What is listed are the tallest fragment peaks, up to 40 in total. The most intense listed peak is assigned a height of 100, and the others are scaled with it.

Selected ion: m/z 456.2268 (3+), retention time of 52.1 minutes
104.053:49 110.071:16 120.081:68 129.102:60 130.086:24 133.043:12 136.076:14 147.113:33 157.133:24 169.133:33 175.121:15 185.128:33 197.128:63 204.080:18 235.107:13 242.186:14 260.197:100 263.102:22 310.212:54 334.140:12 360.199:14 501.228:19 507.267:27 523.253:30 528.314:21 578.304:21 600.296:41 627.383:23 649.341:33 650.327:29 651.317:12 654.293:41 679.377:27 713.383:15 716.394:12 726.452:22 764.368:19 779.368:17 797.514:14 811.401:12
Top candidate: KADADVIMGMTSK
Match confidence: 90%
Calculated mass: 1365.6632 Da
Precursor error: -3.4 ppm
Share of listed intensity explained: 28%
Peaks accounted for:
* 104.05 = immonium M
* 129.10 = y1-H2O
* 130.09 = y1-NH3
* 147.11 = y1
* 501.23 = b5
* 523.25 = y5
* 600.30 = b6
* 654.29 = y6
* 713.38 = b7
Another precursor seems to contribute: FDAAFGGAR (2+, m/z 456.22): b2 263.10, b3 334.14, y4 360.20, y5 507.27, y6 578.30, y7 649.34, y8 764.37

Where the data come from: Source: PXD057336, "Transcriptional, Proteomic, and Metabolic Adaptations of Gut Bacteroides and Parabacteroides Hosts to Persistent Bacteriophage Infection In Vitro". Digestion enzyme: trypsin. Fragment spectra were generated by HCD and measured on Orbitrap Exploris 480.